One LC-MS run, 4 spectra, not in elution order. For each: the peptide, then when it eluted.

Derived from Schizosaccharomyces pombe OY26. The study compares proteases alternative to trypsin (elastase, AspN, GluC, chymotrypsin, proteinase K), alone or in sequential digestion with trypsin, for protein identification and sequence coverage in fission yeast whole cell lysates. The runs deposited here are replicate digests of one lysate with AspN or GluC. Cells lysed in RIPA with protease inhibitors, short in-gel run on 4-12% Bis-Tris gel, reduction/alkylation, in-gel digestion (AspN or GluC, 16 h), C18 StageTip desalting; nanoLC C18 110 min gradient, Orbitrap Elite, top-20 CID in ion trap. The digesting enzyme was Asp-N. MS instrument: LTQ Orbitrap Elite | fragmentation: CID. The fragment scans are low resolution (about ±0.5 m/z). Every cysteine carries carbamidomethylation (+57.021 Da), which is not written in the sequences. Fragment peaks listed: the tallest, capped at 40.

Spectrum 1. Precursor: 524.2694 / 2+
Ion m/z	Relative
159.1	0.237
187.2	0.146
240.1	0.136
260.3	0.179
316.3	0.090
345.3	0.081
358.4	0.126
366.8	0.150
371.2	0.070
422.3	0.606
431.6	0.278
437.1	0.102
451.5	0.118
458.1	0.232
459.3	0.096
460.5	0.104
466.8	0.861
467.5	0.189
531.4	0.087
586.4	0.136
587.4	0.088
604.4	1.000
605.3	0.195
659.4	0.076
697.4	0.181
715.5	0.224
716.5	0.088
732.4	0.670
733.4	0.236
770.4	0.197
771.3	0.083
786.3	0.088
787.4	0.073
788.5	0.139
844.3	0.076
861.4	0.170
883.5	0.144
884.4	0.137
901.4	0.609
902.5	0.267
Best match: DAEKSKELQ, probability 0.99
What each peak is: a2 159.1, b2 187.2, y2 260.3, b3 316.3, y6 2+ 366.8, y3-H2O 371.2, y7-H2O 2+ 422.3, y7 2+ 431.6, y8 2+ 466.8, b5 531.4, y5-H2O 586.4, y5 604.4, y5 isotope 605.3, b6 659.4, y6 732.4, y6 isotope 733.4, b7-H2O 770.4, b7-H2O isotope 771.3, b7 788.5, y7-NH3 844.3, y7 861.4, b8-H2O 883.5, b8 901.4, b8 isotope 902.5
Eluted at 27.9 min

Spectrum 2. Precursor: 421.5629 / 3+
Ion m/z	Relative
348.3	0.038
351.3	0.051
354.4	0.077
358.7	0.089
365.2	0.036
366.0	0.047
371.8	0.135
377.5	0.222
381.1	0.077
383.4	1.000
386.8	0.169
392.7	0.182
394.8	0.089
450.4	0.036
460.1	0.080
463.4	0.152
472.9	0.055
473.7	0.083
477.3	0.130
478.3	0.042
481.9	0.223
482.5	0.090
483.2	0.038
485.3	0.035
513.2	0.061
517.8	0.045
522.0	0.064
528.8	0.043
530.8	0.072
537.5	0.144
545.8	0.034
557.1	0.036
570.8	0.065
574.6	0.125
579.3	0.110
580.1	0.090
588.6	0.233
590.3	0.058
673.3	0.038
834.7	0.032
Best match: DGQKPFLKKDS, probability 0.99
What each peak is: y10 3+ 383.4, b10 3+ 386.8, y4 477.3, y4 isotope 478.3, y8 2+ 481.9, b9 2+ 522.0, y9 2+ 545.8, y10 2+ 574.6, b10 2+ 579.3, y5 590.3, b6 673.3, y7 834.7
Eluted at 33.5 min

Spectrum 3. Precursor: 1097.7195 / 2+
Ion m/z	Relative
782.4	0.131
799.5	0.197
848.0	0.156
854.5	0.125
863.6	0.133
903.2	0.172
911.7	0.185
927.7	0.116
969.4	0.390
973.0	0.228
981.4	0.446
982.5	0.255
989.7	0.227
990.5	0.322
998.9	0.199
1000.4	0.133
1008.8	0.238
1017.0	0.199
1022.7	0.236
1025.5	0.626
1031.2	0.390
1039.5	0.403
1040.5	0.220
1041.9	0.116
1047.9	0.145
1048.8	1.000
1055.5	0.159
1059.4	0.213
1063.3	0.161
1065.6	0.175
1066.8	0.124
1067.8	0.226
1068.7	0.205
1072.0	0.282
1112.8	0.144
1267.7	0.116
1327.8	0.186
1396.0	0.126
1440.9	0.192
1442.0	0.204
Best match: AVGKNKRLSKGKKGIKKRVV, probability 0.99
What each peak is: y7-NH3 782.4, y7 799.5, y8 927.7, b19 2+ 1039.5, y9 1055.5, b10-NH3 1065.6, b10-NH3 isotope 1066.8, y10 1112.8, b12 1267.7, y12 1327.8, y13 1440.9, y13 isotope 1442.0
Eluted at 30.3 min

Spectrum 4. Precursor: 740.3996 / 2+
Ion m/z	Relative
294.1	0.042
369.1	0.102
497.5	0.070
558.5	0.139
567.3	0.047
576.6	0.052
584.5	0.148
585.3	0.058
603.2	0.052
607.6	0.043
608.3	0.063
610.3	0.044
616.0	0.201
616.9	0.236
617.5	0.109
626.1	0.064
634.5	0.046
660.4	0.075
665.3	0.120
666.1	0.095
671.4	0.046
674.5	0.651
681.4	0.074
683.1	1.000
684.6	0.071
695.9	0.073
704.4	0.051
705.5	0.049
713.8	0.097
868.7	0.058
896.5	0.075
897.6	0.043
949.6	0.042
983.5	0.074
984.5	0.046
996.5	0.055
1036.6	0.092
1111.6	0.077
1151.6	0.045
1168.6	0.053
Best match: DPVSNASKALKHVN, probability 0.99
What each peak is: b3-H2O 294.1, y3 369.1, b6-NH3 567.3, y5 610.3, b12-H2O 2+ 616.0, y12 2+ 634.5, b7 671.4, b13 2+ 674.5, y6 681.4, y13 2+ 683.1, y8 896.5, y8 isotope 897.6, y9-H2O 949.6, b10 983.5, b10 isotope 984.5, b11 1111.6, y11-NH3 1151.6, y11 1168.6
Eluted at 50.7 min